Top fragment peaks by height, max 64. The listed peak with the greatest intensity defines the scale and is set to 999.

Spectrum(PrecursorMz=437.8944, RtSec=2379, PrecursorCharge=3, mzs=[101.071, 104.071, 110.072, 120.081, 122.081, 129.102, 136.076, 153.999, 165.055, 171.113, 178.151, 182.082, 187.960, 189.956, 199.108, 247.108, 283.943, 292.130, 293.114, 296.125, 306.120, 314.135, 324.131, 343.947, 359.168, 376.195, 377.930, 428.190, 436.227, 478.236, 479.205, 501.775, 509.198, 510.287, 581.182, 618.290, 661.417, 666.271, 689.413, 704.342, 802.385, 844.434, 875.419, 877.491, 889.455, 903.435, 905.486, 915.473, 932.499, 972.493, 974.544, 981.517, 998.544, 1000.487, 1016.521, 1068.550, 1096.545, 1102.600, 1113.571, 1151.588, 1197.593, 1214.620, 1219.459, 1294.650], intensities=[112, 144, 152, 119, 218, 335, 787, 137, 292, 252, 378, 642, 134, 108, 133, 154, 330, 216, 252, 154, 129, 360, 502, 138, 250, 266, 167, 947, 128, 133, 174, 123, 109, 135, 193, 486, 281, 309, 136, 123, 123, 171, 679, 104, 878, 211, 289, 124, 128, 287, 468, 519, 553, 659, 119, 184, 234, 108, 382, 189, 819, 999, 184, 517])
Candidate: PTDYRKQLQY
Est. probability: 0.99
Lower-ranked matches: nothing close
Monoisotopic mass: 1310.6619 Da | Precursor mass error: -0.4 ppm | Cleavages seen: 6 of 9 | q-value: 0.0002 | Precursor neutral mass: 1310.661 Da | Residues the ladder does not order: Y4-Q7
Interpreted peaks: y9+ 1214.620, b7+ 889.455, y9-NH3+ 1197.593, imm. Y 136.076, y1+ 182.082, y7+ 998.544, y7-NH3+ 981.517, y8+ 1113.571, b3+ 314.135, a2+ 171.113, y2-NH3+ 293.114, y8-NH3+ 1096.545, y2-H2O+ 292.130, b3-H2O+ 296.125, b2+ 199.108, b7-H2O++ 436.227, b8++ 501.775, imm. Q 101.071

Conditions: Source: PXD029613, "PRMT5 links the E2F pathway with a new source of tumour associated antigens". The analysed material came from Homo sapiens. Experimental condition: strain: HCT116; material: colon cancer cells. Protease: none. The mass spectrometer used for acquisition was Orbitrap Fusion Lumos.